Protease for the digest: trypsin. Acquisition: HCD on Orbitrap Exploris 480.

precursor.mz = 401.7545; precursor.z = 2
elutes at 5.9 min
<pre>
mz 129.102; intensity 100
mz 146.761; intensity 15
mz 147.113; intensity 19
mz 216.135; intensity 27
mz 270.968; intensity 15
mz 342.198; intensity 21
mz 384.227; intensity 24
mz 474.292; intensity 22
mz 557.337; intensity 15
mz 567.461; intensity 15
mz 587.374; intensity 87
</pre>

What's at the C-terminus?
The residue is lysine (K).

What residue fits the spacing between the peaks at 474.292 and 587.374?
Subtraction gives 113.082, which matches the residue mass of leucine or isoleucine (L/I) (113.084).

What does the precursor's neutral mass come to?
801.494 Da = 2 × (m/z − 1.00728).

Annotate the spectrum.
147.113: y1; 474.292: y4; 587.374: y5; 216.135: b2; 557.337: b5; 129.102: y1-H2O

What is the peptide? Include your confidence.
1. SKIEVVK (firm)

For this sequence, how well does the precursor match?
The error is -1.9 ppm relative to the theoretical m/z of 401.7553.

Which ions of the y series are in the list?
y1, y4 and y5.